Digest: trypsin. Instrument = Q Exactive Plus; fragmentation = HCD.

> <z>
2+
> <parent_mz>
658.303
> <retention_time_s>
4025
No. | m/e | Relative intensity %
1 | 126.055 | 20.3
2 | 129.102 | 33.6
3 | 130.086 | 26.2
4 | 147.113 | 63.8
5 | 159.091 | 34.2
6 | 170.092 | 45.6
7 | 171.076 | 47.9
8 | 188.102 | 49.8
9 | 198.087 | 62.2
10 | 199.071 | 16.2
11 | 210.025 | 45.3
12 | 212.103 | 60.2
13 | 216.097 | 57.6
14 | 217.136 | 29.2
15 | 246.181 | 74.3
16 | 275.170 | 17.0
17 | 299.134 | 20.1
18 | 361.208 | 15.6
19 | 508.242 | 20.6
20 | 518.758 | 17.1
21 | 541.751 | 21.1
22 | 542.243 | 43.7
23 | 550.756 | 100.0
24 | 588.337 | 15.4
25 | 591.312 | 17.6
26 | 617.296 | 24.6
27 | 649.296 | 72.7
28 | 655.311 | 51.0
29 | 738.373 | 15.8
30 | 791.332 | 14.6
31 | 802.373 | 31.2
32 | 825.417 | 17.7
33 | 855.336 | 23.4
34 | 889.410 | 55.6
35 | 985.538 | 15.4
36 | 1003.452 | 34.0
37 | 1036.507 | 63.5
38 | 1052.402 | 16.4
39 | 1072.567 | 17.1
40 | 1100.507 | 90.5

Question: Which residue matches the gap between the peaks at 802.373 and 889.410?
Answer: Subtraction gives 87.037, which matches the residue mass of serine (S) (87.032).

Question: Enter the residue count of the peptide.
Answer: Residues: 11.

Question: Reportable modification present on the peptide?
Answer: Yes - oxidation on M8.

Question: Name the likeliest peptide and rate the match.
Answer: QSPNSFFM(ox)DVK (almost certain)

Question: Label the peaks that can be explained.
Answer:
129.10,y1-H2O
130.09,y1-NH3
147.11,y1
188.10,a2
198.09,b2-H2O
199.07,b2-NH3
212.10,int. PN
216.10,b2
246.18,y2
299.13,int. SPN
361.21,y3
508.24,y4
518.76,y9-CH4SO(2+)
541.75,y9-H2O(2+)
542.24,y9-NH3(2+)
550.76,y9(2+)
591.31,y5-CH4SO
649.30,precursor-H2O(2+)
655.31,y5
791.33,b7-NH3
802.37,y6
825.42,y7-CH4SO
889.41,y7
1003.45,y8
1036.51,y9-CH4SO
1052.40,b9-H2O
1100.51,y9

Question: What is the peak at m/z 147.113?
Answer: m/z 147.113 is assigned as y1, that is, the last residue (K), charge 1+.

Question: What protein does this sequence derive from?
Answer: 40S ribosomal protein S27 (Mp_5g09510, A0AAF6BGL9), residues 28 to 38.